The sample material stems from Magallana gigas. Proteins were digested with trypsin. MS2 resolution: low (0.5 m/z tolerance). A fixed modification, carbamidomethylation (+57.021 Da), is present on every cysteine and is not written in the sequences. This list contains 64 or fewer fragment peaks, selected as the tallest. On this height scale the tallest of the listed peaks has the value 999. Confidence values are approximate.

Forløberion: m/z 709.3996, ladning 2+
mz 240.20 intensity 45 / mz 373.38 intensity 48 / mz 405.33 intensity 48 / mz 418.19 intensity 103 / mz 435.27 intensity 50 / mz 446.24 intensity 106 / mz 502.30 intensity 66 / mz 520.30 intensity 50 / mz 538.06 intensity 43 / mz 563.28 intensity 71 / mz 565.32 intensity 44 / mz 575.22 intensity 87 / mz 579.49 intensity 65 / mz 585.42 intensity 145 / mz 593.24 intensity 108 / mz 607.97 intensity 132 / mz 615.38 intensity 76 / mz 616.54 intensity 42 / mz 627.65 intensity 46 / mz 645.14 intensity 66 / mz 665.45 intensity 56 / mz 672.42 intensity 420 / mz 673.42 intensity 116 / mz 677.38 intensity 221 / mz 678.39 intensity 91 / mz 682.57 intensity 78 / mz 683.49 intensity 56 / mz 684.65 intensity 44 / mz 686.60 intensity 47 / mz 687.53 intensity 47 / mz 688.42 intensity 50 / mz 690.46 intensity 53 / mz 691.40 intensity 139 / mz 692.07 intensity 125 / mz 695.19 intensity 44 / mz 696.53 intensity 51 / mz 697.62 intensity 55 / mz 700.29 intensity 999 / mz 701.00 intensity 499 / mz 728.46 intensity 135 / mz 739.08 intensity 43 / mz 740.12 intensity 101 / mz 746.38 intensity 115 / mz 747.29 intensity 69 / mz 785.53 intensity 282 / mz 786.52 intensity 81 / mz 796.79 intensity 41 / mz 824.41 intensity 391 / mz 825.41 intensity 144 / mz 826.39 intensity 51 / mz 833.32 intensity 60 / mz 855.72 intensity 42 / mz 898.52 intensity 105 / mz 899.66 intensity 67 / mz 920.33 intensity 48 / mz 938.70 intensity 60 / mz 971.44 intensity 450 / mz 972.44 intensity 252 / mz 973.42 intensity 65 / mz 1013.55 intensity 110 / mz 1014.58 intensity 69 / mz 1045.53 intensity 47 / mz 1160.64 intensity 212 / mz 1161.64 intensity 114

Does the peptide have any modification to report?
Negative.

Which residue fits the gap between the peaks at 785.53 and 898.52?
With a residue mass of 113.08, leucine or isoleucine (L/I) matches the gap of 112.99.

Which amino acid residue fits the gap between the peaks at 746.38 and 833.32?
The gap is 86.94, which matches serine (S), residue mass 87.03.

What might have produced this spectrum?
  EKFDLLSPDILK - 99%

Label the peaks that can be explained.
[(373.38, "y3 +ILK"), (585.42, "y5 +PD"), (672.42, "y6 +S"), (785.53, "y7 +L"), (898.52, "y8 +L"), (1013.55, "y9 +D"), (1160.64, "y10 +F"), (405.33, "b3 +EKF"), (520.30, "b4 +D"), (746.38, "b6 +LL"), (833.32, "b7 +S"), (1045.53, "b9 +PD"), (240.20, "b2-H2O"), (502.30, "b4-H2O"), (615.38, "b5-H2O"), (728.46, "b6-H2O"), (700.29, "precursor-H2O++"), (673.42, "y6 M+1"), (747.29, "b6 M+1"), (786.52, "y7 M+1"), (899.66, "y8 M+1"), (1014.58, "y9 M+1"), (1161.64, "y10 M+1")]

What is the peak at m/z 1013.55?
That peak, m/z 1013.55, is y9: the last 9 residues (DLLSPDILK), charge 1+.

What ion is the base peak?
What appears at m/z 700.29 is precursor-H2O++, namely the whole peptide after loss of water.

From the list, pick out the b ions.
b3, b4, b6, b7 and b9.